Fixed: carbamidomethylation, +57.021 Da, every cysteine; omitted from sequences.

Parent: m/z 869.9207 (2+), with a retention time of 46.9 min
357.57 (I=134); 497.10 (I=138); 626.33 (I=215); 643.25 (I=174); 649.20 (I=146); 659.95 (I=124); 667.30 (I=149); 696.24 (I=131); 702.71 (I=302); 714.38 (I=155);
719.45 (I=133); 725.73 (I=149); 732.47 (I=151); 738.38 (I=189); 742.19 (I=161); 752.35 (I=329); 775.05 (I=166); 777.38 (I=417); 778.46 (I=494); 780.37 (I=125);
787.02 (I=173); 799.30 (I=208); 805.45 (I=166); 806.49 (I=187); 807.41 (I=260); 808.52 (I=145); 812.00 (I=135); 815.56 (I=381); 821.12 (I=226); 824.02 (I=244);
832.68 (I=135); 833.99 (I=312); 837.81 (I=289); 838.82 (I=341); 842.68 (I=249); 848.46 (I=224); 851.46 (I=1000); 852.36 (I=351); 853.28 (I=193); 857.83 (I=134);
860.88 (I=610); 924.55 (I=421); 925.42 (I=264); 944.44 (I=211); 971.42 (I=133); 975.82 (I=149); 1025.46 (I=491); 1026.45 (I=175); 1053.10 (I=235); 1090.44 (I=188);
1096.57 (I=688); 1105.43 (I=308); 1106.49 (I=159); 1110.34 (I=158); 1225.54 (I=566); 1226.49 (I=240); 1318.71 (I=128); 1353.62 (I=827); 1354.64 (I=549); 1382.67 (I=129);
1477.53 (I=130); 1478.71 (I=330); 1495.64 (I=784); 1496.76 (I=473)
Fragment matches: 626.33 is b6-NH3 | 643.25 is b6 | 649.20 is y5 | 696.24 is b7-H2O | 714.38 is b7 | 777.38 is y6 | 860.88 is precursor-H2O++ | 924.55 is y7 | 925.42 is y7 iso1 | 944.44 is b9-H2O | 1025.46 is y8 | 1026.45 is y8 iso1 | 1090.44 is b10 | 1096.57 is y9 | 1225.54 is y10 | 1226.49 is y10 iso1 | 1353.62 is y11 | 1354.64 is y11 iso1 | 1382.67 is b12 | 1495.64 is b13 | 1496.76 is b13 iso1
Candidate peptides:
1. ANTVQEATFQM[Dioxidation]ELPK: 90%
Modifications: dioxidation on M11; Formula: C74H119N19O27S; Explained intensity: 44%; Bond coverage: 9 of 14; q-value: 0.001; Source protein: Inter-alpha-trypsin inhibitor heavy chain H4 (ITIH4, Q14624); Observed mass: 1737.827 Da; Order not shown by the fragments: A1-V4, M11-E12, P14-K15

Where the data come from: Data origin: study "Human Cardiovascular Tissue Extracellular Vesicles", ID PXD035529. Sample details: organism: Homo sapiens; material: aortic valve tissue extracellular vesicles. Cleaved with trypsin. Which instrument and fragmentation? Orbitrap Fusion Lumos and CID. Fragment masses are of low resolution, good to about 0.5 m/z.